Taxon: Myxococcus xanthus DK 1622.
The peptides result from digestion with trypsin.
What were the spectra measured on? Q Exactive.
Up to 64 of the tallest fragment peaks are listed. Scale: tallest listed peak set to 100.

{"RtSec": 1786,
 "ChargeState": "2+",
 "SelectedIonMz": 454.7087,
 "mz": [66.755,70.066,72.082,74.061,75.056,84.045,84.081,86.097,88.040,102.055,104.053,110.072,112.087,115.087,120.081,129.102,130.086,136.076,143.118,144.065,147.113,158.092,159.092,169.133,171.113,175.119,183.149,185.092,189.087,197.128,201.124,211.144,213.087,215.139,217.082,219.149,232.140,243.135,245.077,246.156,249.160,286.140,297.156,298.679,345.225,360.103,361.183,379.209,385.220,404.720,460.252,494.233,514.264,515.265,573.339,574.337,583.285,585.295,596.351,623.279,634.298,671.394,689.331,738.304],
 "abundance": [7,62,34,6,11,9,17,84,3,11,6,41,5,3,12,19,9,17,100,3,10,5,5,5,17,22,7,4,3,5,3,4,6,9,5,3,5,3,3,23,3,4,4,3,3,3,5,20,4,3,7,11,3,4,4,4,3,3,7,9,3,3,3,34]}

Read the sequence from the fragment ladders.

The precursor's neutral mass is 907.403 Da, given m/z 454.7087 and charge 2+.

Stepping through the y ions from the C-terminus, beginning from water plus a proton (19.018):
y1 175.119: +156.101 = R
y2 232.140: +57.021 = G
y3 379.209: +147.069 = F
y4 494.233: +115.024 = D
y5 623.279: +129.046 = E
y6 738.304: +115.025 = D
Interval from the last y ion to the full peptide (MH+): 170.11 = a gap (could be A + V, or G + L/I, in either order)

The b series goes from the N-terminus, and its starting value is a proton (1.007):
b2 171.113: +170.106 = a gap (could be A + V, or G + L/I, in either order)
b3 286.140: +115.027 = D

The steps fix <gap 170.106>DEDFGR, where a mass stands for residues that they leave open.

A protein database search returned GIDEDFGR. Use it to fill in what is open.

GI weighs 170.106, for the gap of 170.106.
The peptide's calculated mass is 907.404 Da.

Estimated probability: 0.99
Peak labels: 84.045 (imm(E-H2O)), 86.097 (imm(L/I)), 88.040 (imm(D)), 102.055 (imm(E)), 112.087 (imm(R-NH3)), 120.081 (imm(F)), 143.118 (a2), 158.092 (y1-NH3), 171.113 (b2), 175.119 (y1), 217.082 (internal DE-CO), 232.140 (y2), 245.077 (internal DE), 286.140 (b3), 360.103 (internal DED), 379.209 (y3), 494.233 (y4), 623.279 (y5), 738.304 (y6)